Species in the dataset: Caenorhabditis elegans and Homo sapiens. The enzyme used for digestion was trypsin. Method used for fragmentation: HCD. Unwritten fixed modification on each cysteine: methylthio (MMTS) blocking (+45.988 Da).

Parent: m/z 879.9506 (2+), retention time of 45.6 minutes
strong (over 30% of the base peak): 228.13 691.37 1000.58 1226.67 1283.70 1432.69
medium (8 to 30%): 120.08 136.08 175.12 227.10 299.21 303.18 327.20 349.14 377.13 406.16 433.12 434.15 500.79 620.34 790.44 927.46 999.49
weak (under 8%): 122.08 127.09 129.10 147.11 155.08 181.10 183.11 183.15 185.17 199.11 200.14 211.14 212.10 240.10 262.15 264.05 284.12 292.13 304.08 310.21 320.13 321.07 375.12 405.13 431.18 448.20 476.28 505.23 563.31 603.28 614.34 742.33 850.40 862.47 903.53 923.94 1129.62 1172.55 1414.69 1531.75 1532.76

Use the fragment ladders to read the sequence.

From precursor m/z 879.9506 and charge 2+, the neutral mass comes to 1757.887 Da.

In the y series, reading runs from the C-terminus and begins at water plus a proton (19.018):
y1 175.12: +156.10 = R
y2 262.15: +87.03 = S
y4 476.28: +214.13 = a gap, perhaps L/I + T
y5 563.31: +87.03 = S
y6 620.34: +57.03 = G
y7 691.37: +71.03 = A
y8 790.44: +99.07 = V
y9 903.53: +113.09 = L/I
y10 1000.58: +97.05 = P
y11 1129.62: +129.04 = E
y12 1226.67: +97.05 = P
y13 1283.70: +57.03 = G
y14 1432.69: +148.99 = C(+45.99)
y15 1531.75: +99.06 = V
How far from the last y ion to MH+? 227.14 = a gap, perhaps A + R, or K + V, or L/I + N, or Q + V

b ions: N-terminus first, starting mass one proton (1.007):
b? 228.13: +227.12 = a gap, perhaps A + R, or L/I + N, or Q + V
b? 327.20: +99.07 = V

Sequence with mass gaps: [gap 227.12]VCGPEPLVAGS[gap 214.13]SR. L stands for leucine or isoleucine, which have the same mass.

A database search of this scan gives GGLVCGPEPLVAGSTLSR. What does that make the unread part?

GGL weighs 227.127, for the gap of 227.12.
TL weighs 214.132, for the gap of 214.13.
Peptide mass: 1757.880 Da (calculated).

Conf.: very strong, 99%
Ions assigned:
175.12  y1
262.15  y2
476.28  y4
563.31  y5
620.34  y6
691.37  y7
790.44  y8
903.53  y9
1000.58  y10
500.79  y10^2+
1129.62  y11
1226.67  y12
1283.70  y13
1432.69  y14
1531.75  y15
228.13  b3
327.20  b4
1414.69  y14-H2O
200.14  a3
299.21  a4
127.09  GP-CO internal
155.08  GP internal
183.15  PL-CO internal
199.11  PE-CO internal
211.14  PL internal
227.10  PE internal
284.12  GPE internal
304.08  CGP internal
310.21  PLV internal
433.12  CGPE internal
1532.76  y15 M+1